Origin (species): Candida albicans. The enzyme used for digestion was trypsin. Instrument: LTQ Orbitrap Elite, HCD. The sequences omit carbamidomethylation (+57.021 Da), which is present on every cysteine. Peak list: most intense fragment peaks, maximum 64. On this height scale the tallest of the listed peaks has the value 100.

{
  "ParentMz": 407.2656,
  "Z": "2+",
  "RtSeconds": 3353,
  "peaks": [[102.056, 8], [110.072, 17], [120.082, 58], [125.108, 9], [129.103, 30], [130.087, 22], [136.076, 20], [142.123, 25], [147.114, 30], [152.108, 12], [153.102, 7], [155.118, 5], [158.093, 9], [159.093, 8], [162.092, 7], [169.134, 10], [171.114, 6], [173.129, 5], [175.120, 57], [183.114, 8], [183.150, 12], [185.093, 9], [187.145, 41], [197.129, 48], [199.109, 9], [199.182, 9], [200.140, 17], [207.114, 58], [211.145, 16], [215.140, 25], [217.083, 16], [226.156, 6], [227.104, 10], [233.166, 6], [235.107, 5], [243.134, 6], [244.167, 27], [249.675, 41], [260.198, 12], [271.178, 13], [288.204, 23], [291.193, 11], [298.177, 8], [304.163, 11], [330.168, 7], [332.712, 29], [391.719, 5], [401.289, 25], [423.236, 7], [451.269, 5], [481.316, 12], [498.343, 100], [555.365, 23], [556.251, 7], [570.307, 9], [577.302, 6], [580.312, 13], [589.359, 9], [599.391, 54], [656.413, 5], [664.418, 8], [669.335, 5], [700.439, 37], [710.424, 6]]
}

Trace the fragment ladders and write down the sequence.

The precursor is at m/z 407.2656, its charge is 2+, and its neutral mass is 812.517 Da.

Series: y; read from: C-terminus; start: water plus a proton (19.018):
y1 175.120: +156.102 = R
y2 288.204: +113.084 = L/I
y3 401.289: +113.085 = L/I
y4 498.343: +97.054 = P
y5 599.391: +101.048 = T
y6 700.439: +101.048 = T
Remaining mass between the last y ion and MH+: 113.08 = L/I

LTTPLIR is the matched peptide, and its calculated mass is 812.512 Da. These steps cannot tell L from I.

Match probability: 99%
Ion assignments: 158.09 = y1-NH3, 171.11 = int(TP-CO), 175.12 = y1, 183.15 = int(PL-CO), 187.15 = a2, 197.13 = b2-H2O, 199.11 = int(TP), 211.15 = int(PL), 215.14 = b2, 249.68 = y4++, 271.18 = y2-NH3, 288.20 = y2, 291.19 = y5-H2O++, 298.18 = b3-H2O, 401.29 = y3, 481.32 = y4-NH3, 498.34 = y4, 599.39 = y5, 700.44 = y6